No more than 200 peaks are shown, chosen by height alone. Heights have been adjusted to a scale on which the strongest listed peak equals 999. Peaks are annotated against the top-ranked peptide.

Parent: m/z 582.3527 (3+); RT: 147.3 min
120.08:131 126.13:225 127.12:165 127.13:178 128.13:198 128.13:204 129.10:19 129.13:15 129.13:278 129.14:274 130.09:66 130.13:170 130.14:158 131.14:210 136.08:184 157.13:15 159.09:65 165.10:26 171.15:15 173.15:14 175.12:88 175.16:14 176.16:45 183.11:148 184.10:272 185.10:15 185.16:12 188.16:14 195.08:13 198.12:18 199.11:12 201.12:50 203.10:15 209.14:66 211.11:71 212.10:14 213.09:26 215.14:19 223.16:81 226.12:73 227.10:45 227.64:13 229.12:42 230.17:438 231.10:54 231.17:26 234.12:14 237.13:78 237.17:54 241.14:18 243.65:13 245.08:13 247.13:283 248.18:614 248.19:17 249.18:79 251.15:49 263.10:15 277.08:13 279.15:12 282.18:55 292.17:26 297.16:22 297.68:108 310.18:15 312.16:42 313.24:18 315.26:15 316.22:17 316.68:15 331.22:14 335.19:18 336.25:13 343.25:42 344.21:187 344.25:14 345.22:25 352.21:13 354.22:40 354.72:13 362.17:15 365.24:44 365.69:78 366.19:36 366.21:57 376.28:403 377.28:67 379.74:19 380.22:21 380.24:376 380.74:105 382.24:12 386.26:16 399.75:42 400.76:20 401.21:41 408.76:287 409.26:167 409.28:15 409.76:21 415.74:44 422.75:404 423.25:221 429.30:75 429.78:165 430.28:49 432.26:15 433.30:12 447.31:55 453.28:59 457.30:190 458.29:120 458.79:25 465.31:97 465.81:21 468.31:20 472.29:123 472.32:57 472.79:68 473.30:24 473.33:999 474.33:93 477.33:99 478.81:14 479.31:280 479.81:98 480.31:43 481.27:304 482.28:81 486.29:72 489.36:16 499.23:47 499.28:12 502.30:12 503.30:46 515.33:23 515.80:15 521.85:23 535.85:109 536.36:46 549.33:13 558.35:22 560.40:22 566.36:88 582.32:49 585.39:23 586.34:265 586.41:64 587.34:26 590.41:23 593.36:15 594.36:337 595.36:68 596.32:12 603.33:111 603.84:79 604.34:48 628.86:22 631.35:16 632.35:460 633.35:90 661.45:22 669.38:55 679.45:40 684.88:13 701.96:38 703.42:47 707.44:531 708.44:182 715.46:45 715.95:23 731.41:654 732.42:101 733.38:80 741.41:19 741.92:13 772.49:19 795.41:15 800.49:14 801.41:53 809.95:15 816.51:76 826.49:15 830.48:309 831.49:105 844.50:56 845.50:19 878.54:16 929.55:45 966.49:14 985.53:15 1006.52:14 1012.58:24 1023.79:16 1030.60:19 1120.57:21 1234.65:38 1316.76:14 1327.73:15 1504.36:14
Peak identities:
376.28  y1
473.33  y2
237.17  y2^2
586.41  y3
715.46  y4
816.51  y5
408.76  y5^2
458.29  y6^2
472.29  y11^3
331.22  b1
432.26  b2
503.30  b3
632.35  b4
731.41  b5
830.48  b6
929.55  b7
1030.60  b8
399.75  y5-H2O^2
1012.58  b8-H2O
703.42  a5
230.17  cleaved tag
126.13  reporter ion
127.12  reporter ion
127.13  reporter ion
128.13  reporter ion
128.13  reporter ion
129.13  reporter ion
129.13  reporter ion
129.14  reporter ion
130.13  reporter ion
130.14  reporter ion
131.14  reporter ion
231.17  cleaved tag M+1
377.28  y1 M+1
409.26  y5^2 M+1
409.76  y5^2 M+2
458.79  y6^2 M+1
474.33  y2 M+1
633.35  b4 M+1
732.42  b5 M+1
831.49  b6 M+1
Ranking:
#1 (+229.16)-TTAEVVVTEIPK(+229.16), almost certain, 99%
PTMs: a TMT 6/10/11-plex tag on the N-terminus and a TMT 6/10/11-plex tag on K12
Formula: C73[13C]8H139N15[15N]2O24
Calculated monoisotopic mass: 1744.0388 Da
Mass error: -1.4 ppm
Share of listed intensity explained: 41%
Cleavages seen: 11 of 11
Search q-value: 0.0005
Measured neutral mass: 1744.036 Da
Stretches of unproven order: none

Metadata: Sampled organism(s): Homo sapiens. Experimental condition: material: lung tissue; clinical group: never-smoker lung adenocarcinoma without EGFR or ALK alteration; extract: tryptic peptides, high-pH reversed-phase fraction, global proteome; fraction: 12. Enzymatic digestion was performed using trypsin. Run on Q Exactive, fragmented with HCD.